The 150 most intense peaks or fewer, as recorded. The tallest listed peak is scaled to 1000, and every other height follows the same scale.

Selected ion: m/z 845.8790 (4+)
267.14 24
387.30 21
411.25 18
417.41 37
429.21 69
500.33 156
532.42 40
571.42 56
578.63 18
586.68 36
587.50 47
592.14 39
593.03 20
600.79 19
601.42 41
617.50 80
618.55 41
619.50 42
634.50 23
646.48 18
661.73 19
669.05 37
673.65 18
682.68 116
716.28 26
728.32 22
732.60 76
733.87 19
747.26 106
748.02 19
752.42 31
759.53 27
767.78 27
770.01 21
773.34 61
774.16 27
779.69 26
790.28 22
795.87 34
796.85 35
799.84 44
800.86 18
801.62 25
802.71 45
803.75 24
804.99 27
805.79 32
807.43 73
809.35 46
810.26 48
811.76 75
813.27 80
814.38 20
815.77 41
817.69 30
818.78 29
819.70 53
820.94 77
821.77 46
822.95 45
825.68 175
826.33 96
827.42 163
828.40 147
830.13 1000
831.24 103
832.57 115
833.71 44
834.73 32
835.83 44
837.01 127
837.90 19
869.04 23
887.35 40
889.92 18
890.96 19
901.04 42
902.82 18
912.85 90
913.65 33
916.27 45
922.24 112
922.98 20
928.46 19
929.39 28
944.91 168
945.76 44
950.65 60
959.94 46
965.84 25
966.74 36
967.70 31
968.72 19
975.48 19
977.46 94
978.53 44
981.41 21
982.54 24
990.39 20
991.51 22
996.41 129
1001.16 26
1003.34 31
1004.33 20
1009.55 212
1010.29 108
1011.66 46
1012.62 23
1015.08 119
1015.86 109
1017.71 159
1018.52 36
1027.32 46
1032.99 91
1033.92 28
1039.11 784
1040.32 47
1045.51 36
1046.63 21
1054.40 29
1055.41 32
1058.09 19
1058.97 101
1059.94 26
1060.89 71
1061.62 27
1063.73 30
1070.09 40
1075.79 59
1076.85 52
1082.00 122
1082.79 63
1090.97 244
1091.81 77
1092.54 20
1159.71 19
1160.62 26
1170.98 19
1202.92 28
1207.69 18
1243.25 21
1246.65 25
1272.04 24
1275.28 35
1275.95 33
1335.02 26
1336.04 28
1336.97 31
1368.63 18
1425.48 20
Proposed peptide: HEAGHNWGSSHYEGGGRPEGPTIM[Oxidation]SDNQLSR at M+1 0.30; HEAGHNWGSSHYEGGGRPEGPTIM[Oxidation]SDN[Deamidated]QLSR 0.25; HEAGHNWGSSHYEGGGRPEGPTIM[Oxidation]SDNQ[Deamidated]LSR 0.20; HEAGHN[Deamidated]WGSSHYEGGGRPEGPTIM[Oxidation]SDNQLSR 0.05; something else 0.20
Precursor neutral mass: 3379.487 Da (M+1 peak)
Assignments (first sequence):
y18++ 944.91
y20++ 1090.97
b2 267.14
b13++ 747.26
b16++ 832.57
b12++ or b19+++ 682.68

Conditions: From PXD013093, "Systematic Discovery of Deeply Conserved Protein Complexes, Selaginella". The sample is from Selaginella moellendorffii. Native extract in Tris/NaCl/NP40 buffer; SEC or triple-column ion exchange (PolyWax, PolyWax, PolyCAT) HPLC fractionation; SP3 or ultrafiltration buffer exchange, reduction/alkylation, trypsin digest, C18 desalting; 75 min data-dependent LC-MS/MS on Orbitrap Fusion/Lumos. Conditions of this sample: run type: fraction series; material: green tissue; extract: native protein extract, size exclusion chromatography; fraction: SEC fraction 20. The sample was digested using trypsin. For these measurements the instrument was Orbitrap Fusion Lumos. Fragments were measured at unit resolution, so match them within 0.5 m/z.